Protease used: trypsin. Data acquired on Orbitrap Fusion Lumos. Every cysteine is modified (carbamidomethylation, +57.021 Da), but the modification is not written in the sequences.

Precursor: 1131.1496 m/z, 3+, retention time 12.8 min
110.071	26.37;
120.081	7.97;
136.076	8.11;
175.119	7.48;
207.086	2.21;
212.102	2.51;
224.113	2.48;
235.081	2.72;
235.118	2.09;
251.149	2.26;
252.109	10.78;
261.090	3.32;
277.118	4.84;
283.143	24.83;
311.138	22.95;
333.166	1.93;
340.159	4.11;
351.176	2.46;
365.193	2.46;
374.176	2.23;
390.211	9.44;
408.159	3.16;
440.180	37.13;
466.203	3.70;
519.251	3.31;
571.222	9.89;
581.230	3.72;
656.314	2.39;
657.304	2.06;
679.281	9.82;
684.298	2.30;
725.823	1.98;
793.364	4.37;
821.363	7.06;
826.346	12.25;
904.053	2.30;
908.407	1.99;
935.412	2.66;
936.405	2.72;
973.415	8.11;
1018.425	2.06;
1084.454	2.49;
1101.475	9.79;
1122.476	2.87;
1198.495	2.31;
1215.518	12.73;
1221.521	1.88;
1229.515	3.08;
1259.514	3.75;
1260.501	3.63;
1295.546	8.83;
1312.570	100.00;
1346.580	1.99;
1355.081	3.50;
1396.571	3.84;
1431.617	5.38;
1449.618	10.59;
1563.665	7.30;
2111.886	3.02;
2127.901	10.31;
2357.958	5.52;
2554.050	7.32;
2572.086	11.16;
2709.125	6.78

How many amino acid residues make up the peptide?
It contains 27 residues.

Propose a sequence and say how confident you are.
YFEMIHNVDDCGFSLNHPNQFFCESQR (99%)

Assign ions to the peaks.
y10: 1312.570
b3: 440.180
immonium H: 110.071
a2: 283.143
b2: 311.138
y9: 1215.518
y6: 826.346
HN internal: 252.109
y11: 1449.618
y17: 2127.901
b4: 571.222
y5: 679.281
y8: 1101.475
y3: 390.211
y10-17: 1295.546
immonium Y: 136.076
y7: 973.415
immonium F: 120.081
y1: 175.119
y21-17: 2554.050
y12: 1563.665
b6: 821.363
y19: 2357.958
y11-18: 1431.617
FE internal: 277.118
a6: 793.364
PNQ internal: 340.159
HNVD internal: 466.203
EM internal: 261.090
y4: 519.251
FEM internal: 408.159
b7: 935.412
PN internal: 212.102
y8-17: 1084.454
HN-28 internal: 224.113
HNV internal: 351.176
IHN internal: 365.193
a5: 656.314
y9-17: 1198.495
b5: 684.298
IH internal: 251.149
EMI internal: 374.176
HP internal: 235.118

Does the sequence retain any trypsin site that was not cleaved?
No, none.